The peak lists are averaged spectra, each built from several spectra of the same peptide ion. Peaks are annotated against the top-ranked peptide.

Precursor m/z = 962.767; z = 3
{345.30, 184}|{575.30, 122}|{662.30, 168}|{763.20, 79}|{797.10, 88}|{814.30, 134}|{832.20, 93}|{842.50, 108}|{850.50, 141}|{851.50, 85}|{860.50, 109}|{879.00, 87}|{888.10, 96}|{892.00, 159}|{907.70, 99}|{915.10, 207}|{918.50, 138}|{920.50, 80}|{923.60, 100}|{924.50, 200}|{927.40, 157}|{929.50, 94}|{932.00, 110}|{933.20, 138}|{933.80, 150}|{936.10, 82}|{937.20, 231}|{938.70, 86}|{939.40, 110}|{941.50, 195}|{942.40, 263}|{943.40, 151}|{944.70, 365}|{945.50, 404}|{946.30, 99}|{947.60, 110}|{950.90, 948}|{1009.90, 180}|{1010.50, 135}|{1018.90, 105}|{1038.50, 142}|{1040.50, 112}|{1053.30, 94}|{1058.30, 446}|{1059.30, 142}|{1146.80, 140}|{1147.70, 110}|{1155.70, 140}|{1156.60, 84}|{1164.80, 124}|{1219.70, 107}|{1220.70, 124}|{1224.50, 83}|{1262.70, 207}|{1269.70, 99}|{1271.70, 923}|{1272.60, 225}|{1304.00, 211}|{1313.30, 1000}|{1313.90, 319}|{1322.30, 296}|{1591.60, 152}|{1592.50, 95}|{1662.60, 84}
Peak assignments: y3+ +TPK = 345.30 | y5+ +ET = 575.30 | y6+ +S = 662.30 | y7+ +T = 763.20 | y8+ +S = 850.50 | y9+ +S = 937.20 | y10+ +T = 1038.50 | y12+ +GE = 1224.50 | y18++ = 915.10 | y23++ = 1164.80 | b10+ = 1058.30 | b15+ = 1591.60 | b16+ +A = 1662.60 | b20++ = 1018.90 | b25++ = 1271.70 | b26++ +T = 1322.30 | b9-NH3+ = 942.40 | b10-H2O+ = 1040.50 | b20-H2O++ = 1009.90 | b25-H2O++ = 1262.70 | b26-H2O++ = 1313.30 | b17++ or b8+ = 860.50 | y8+ isotope = 851.50 | b9-NH3+ isotope = 943.40 | b10+ isotope = 1059.30 | b15+ isotope = 1592.50
Peptide: TDLTQGDEVVDTTSEAGETSSTSETTPK
Conf.: 90%
Modified residues: none; Intensity explained: 48%; Order taken from the database: T1-Q5, G6-V10, D11-E15, G17-E18, E24-T25, P27-K28

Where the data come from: The sample was prepared from Rattus norvegicus. Fragmentation used: CID. Expect fragment mass errors of up to 0.5 m/z.